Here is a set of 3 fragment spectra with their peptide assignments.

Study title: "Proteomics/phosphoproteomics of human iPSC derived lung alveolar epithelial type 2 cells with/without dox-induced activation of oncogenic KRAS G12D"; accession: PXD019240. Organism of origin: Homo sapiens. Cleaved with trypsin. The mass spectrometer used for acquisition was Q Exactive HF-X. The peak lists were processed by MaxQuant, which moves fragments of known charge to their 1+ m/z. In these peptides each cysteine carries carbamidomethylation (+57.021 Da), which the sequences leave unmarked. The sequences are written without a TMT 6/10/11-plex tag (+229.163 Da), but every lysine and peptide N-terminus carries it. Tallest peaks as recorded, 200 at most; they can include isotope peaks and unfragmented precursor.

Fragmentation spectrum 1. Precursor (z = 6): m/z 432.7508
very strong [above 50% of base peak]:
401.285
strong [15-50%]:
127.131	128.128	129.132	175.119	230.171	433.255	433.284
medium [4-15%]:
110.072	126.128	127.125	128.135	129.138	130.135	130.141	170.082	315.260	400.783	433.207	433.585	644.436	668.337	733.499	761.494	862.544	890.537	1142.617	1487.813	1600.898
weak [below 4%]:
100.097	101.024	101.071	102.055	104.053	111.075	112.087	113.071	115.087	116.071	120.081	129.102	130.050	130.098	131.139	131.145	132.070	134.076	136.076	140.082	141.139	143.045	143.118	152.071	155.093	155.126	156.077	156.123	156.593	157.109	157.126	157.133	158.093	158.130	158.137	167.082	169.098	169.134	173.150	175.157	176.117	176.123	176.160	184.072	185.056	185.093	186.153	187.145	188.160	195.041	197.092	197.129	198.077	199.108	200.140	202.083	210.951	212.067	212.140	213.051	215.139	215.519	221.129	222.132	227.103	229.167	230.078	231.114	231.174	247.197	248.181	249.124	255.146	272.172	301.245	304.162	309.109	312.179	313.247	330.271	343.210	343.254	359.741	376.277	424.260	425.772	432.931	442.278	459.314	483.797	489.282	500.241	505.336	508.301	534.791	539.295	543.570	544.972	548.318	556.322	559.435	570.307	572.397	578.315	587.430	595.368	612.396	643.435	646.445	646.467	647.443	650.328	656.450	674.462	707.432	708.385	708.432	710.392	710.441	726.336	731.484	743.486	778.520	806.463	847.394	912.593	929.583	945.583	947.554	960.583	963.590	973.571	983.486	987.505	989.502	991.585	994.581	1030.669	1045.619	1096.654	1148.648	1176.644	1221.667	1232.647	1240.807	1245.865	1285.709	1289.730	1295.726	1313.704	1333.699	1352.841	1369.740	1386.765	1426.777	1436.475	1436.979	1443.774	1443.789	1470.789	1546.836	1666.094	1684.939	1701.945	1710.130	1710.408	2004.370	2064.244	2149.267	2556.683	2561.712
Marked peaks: 175.119: y1, 312.179: y2, 156.593: y2++, 500.241: y4, 726.336: y6, 1386.765: y9, 1487.813: y10, 1600.898: y11, 1701.945: y12, 587.430: b1, 674.462: b2, 761.494: b3, 890.537: b4, 991.585: b5, 2149.267: b13, 806.463: b15+++, 157.109: y1-H2O, 158.093: y1-NH3, 1369.740: y9-NH3, 1470.789: y10-NH3, 656.450: b2-H2O, 743.486: b3-H2O, 973.571: b5-H2O, 559.435: a1, 646.467: a2, 733.499: a3, 862.544: a4, 963.590: a5, 102.055: immonium E, 104.053: immonium M, 110.072: immonium H, 112.087: immonium R-NH3, 120.081: immonium F, 230.171: whole tag, 126.128: reporter, 127.125: reporter, 127.131: reporter, 128.128: reporter, 128.135: reporter, 129.132: reporter, 129.138: reporter, 130.135: reporter, 130.141: reporter, 131.139: reporter, 131.145: reporter, 111.075: immonium H 13C, 176.123: y1 13C, 231.174: whole tag 13C
Plausible peptides: {"KSSETLTFKRPEGMHR": 0.99}
Theoretical neutral mass: 2590.4622 Da; Cleavages seen: 12 of 15; Source protein: DNA methyltransferase 1-associated protein 1 (DMAP1, Q9NPF5); Protein positions: 40-55; Observed mass: 2590.461 Da; Order not shown by the fragments: F8-R10, P11-E12

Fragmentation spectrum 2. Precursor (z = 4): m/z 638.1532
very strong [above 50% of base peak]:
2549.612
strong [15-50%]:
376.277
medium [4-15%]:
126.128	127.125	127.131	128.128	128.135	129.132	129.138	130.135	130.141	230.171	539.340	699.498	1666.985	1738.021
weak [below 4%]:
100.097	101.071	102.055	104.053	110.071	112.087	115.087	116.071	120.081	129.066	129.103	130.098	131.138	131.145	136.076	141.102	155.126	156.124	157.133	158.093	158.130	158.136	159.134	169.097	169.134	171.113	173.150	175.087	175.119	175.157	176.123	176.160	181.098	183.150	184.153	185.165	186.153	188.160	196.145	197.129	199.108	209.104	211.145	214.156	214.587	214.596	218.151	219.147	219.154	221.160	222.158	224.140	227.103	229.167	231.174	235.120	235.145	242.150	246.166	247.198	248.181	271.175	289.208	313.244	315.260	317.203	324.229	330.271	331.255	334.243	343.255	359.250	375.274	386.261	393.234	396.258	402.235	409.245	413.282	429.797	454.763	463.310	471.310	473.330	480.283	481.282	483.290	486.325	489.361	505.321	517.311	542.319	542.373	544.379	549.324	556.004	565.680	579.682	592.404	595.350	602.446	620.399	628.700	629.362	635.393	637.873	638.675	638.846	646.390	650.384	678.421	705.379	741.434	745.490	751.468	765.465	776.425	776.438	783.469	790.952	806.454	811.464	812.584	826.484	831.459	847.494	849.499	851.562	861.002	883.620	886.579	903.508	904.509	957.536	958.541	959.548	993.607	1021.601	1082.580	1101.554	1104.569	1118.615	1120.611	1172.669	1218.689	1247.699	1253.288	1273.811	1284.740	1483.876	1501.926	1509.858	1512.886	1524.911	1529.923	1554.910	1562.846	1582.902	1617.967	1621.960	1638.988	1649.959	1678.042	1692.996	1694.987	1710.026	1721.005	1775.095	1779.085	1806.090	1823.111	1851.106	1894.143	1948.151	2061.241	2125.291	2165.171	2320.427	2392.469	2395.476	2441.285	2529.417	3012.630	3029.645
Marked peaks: 376.277: y1, 489.361: y2, 602.446: y3, 699.498: y4, 812.584: y5, 883.620: y6, 851.562: y11++, 393.234: b1, 650.384: b3, 1172.669: b8, 1529.923: b9, 765.465: b9++, 1666.985: b10, 1738.021: b11, 1851.106: b12, 1948.151: b13, 2061.241: b14, 359.250: y1-NH3, 831.459: b5-NH3, 1512.886: b9-NH3, 1649.959: b10-NH3, 1721.005: b11-NH3, 861.002: b11-NH3++, 1501.926: a9, 1638.988: a10, 1710.026: a11, 1823.111: a12, 2549.612: parent, 324.229: int IPI, 101.071: immonium Q, 110.071: immonium H, 112.087: immonium R-NH3, 136.076: immonium Y, 230.171: whole tag, 126.128: reporter, 127.125: reporter, 127.131: reporter, 128.128: reporter, 128.135: reporter, 129.132: reporter, 129.138: reporter, 130.135: reporter, 130.141: reporter, 131.138: reporter, 131.145: reporter, 231.174: whole tag 13C
Plausible peptides: {"YTRPTPVQKHAIPIIK": 0.90}
Theoretical neutral mass: 2548.5826 Da; Cleavages seen: 11 of 15; Observed mass: 2548.584 Da; Order not shown by the fragments: T2-R3, P4-T5, P6-Q8

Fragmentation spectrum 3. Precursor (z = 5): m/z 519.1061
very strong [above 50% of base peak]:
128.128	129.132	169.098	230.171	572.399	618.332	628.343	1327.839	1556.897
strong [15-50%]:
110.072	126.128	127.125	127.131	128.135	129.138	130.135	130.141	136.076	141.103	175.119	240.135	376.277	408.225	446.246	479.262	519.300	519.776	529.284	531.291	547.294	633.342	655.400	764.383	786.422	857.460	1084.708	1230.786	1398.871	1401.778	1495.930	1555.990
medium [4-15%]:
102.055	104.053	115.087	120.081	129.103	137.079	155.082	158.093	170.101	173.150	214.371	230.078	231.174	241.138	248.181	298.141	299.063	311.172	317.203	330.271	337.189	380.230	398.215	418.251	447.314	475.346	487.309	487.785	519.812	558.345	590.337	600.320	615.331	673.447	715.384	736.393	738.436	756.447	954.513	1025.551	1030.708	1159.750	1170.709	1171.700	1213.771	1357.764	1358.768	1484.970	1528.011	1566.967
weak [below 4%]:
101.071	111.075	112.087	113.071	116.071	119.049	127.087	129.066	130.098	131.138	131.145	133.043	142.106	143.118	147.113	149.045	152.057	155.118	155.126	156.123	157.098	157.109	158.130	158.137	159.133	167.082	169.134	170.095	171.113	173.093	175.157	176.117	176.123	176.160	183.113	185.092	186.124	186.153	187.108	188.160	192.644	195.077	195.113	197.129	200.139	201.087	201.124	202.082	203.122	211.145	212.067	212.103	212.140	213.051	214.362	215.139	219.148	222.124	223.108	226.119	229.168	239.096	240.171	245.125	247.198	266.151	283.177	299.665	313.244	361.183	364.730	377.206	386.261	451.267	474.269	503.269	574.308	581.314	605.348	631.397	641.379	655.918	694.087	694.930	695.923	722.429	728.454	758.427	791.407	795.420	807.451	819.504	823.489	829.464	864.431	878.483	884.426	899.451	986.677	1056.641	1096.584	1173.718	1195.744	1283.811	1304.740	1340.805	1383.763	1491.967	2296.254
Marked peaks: 376.277: y1, 475.346: y2, 572.399: y3, 673.447: y4, 1030.708: y5, 1159.750: y6, 1230.786: y7, 1327.839: y8, 1398.871: y9, 1495.930: y10, 1566.967: y11, 819.504: y12++, 317.203: b1, 446.246: b2, 547.294: b3, 618.332: b4, 715.384: b5, 786.422: b6, 857.460: b7, 954.513: b8, 1025.551: b9, 1096.584: b10, 529.284: b3-H2O, 600.320: b4-H2O, 418.251: a2, 590.337: a4, 758.427: a6, 829.464: a7, 240.135: int APA, 266.151: int PAP, 298.141: int PAE, 311.172: int APAA, 337.189: int PAAP, 408.225: int PAAPA, 479.262: int PAAPAA, 558.345: int AEK, 655.400: int PAEK, 756.447: int PAEKT, 823.489: int PAPAEK, 102.055: immonium E, 230.171: whole tag, 126.128: reporter, 127.125: reporter, 127.131: reporter, 128.128: reporter, 128.135: reporter, 129.132: reporter, 129.138: reporter, 130.135: reporter, 130.141: reporter, 131.138: reporter, 131.145: reporter, 231.174: whole tag 13C, 241.138: int APA 13C
Plausible peptides: {"SETAPAAPAAPAPAEKTPVK": 0.99}
Theoretical neutral mass: 2590.4939 Da; Cleavages seen: 19 of 19; Source protein: Histone H1.4 (H1-4, P10412); Protein positions: 2-21; Observed mass: 2590.494 Da; Order not shown by the fragments: none